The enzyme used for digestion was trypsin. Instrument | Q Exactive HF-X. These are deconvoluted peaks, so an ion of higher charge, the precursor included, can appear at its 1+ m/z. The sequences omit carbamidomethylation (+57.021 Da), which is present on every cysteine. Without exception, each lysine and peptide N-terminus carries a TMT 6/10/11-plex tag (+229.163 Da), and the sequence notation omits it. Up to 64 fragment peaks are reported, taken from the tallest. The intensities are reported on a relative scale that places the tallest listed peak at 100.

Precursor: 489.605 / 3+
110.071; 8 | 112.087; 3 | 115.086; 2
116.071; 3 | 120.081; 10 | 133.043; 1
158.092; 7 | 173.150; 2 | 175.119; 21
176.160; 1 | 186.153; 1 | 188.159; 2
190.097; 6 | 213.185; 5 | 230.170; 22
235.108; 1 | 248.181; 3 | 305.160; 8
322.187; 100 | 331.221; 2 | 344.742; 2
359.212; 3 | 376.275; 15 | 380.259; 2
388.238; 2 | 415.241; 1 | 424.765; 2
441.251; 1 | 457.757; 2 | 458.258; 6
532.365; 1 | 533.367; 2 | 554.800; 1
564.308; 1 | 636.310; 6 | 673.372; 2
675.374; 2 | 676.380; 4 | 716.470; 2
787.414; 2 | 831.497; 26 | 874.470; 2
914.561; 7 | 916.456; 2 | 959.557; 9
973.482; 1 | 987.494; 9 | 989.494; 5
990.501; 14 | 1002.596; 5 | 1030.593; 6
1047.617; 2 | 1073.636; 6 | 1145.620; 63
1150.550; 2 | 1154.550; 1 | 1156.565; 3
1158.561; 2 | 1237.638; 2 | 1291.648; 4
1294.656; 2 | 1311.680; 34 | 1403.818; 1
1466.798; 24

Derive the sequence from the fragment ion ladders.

For the precursor at m/z 489.605 in charge state 3+, the neutral mass is 1465.793 Da.

y-ion ladder, read starting at the C-terminus, from H2O plus a proton (19.018):
y1 175.119: +156.101 = R
y2 322.187: +147.068 = F
y 636.310: +314.123 = a gap consistent with Q + W
Final y -> MH+: 830.49 = a gap of unknown composition

b ions in order from the N-terminus, measured from a proton (1.007):
b1 359.212: +358.205 = E with the terminal +229.16
b2 716.470: +357.258 = K(+229.16)
b3 831.497: +115.027 = D
b4 959.557: +128.060 = Q
b5 1030.593: +71.036 = A
b6 1145.620: +115.027 = D
From the end of the b ladder to the whole peptide (MH+, less water): 303.17 = a gap consistent with F + R

The matched sequence, EKDQADFR, has a theoretical mass of 1465.793 Da.

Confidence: 99%
Ions assigned: y2 322.187, b6 1145.620, b3 831.497, prec 1466.798, tag ion 230.170, y1 175.119, imm F 120.081, b4 959.557, y2-NH3 305.160, y1-NH3 158.092, y5 636.310, b5 1030.593, a5 1002.596, b1 359.212, imm R-NH3 112.087, a1 331.221, b2 716.470, y7++ 554.800, b6-H2O++ 564.308